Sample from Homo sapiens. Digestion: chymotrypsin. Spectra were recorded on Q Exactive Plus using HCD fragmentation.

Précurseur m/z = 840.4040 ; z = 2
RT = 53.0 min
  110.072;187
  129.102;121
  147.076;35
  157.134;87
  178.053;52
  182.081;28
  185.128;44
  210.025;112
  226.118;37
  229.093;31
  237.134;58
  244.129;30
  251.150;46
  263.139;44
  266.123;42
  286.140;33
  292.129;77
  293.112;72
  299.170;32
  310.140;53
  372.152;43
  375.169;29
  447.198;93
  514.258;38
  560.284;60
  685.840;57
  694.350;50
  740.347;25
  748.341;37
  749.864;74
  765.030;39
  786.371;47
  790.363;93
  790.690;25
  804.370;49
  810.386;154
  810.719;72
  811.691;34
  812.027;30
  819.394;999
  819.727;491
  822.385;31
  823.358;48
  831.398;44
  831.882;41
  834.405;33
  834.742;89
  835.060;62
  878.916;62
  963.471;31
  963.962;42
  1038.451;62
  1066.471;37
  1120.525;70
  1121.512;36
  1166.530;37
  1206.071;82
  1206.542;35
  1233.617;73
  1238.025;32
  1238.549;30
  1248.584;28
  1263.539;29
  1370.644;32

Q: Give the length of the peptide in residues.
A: It has 14 residues.

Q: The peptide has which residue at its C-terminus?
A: Tyrosine, Y.

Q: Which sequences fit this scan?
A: AINNTKSFEDIHQY
Probability correct: 0.99

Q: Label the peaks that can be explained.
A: 110.072 immonium H, 157.134 a2, 182.081 y1, 185.128 b2, 292.129 y2-18, 293.112 y2-17, 299.170 b3, 310.140 y2, 447.198 y3, 514.258 b5, 560.284 y4, 685.840 b12^2+, 748.341 y12^2+, 749.864 b13^2+, 831.398 prec-18^2+, 831.882 prec-17^2+, 1038.451 y8, 1120.525 b10, 1166.530 y9, 1233.617 b11

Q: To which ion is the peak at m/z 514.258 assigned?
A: It is b5 at m/z 514.258: the first 5 residues (AINNT), charge 1+.

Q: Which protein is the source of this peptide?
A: GTPase HRas (HRAS, P01112), residues 83 to 96.

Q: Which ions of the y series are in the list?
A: y1, y2, y3, y4, y8, y9 and y12.

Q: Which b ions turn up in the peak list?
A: b2, b3, b5, b10, b11, b12 and b13.